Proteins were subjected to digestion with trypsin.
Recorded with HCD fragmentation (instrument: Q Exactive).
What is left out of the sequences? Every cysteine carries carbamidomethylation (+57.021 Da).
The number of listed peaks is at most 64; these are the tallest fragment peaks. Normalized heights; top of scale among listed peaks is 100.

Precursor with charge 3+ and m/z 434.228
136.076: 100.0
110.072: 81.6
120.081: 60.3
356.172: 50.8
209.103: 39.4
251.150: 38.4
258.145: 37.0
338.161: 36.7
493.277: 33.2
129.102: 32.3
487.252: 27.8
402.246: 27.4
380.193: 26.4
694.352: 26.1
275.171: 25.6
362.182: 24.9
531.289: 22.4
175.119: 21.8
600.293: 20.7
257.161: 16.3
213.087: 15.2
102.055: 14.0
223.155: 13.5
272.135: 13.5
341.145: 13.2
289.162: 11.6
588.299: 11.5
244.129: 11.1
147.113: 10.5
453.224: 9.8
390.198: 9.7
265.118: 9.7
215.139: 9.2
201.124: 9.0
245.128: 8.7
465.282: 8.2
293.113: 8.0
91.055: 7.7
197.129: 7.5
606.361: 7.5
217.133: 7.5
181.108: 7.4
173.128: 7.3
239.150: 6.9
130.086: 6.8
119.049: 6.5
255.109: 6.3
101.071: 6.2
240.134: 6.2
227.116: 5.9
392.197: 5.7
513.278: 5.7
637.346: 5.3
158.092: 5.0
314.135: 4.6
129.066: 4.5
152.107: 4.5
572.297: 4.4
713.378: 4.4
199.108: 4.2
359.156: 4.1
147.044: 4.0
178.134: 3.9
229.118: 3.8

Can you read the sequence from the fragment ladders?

The precursor at m/z 434.228, charge 3+, has a neutral mass of 1299.662 Da.

Reading the y ions from the C-terminus, with water plus a proton (19.018) as the start:
y1 147.113: +128.095 = K
y2 275.171: +128.058 = Q
y3 390.198: +115.027 = D
y4 487.252: +97.054 = P
y5 588.299: +101.047 = T
Taking the last y ion from MH+ leaves 712.37 = an unread stretch

The b series is read from the N-terminus and starts from a proton (1.007):
b2 209.103: +208.096 = a gap that could be A + H
b3 356.172: +147.069 = F
b4 453.224: +97.052 = P
b5 600.293: +147.069 = F
b6 713.378: +113.085 = L/I

Reading, N- to C-terminus: [208.096]FPFLTPDQK (unresolved stretches are given as masses). I and L are not distinguished.

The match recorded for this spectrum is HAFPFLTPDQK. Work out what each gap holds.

Gap 208.096 -> HA (208.096)
Total: 1299.661 Da calculated, 1299.662 Da from the precursor.

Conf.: very high
Peak identities:
110.072	imm. H
120.081	imm. F
356.172	b3
209.103	b2
258.145	y2-NH3
338.161	b3-H2O
129.102	y1-H2O
487.252	y4
275.171	y2
600.293	b5
257.161	y2-H2O
213.087	internal-PD
341.145	internal-PDQ
588.299	y5
244.129	y4++
147.113	y1
453.224	b4
390.198	y3
215.139	internal-LT
245.128	internal-FP
197.129	internal-LT-H2O
217.133	internal-FP-CO
181.108	a2
130.086	y1-NH3
101.071	imm. Q
227.116	b4++
392.197	internal-FPF
314.135	internal-TPD
572.297	a5
713.378	b6
199.108	internal-TP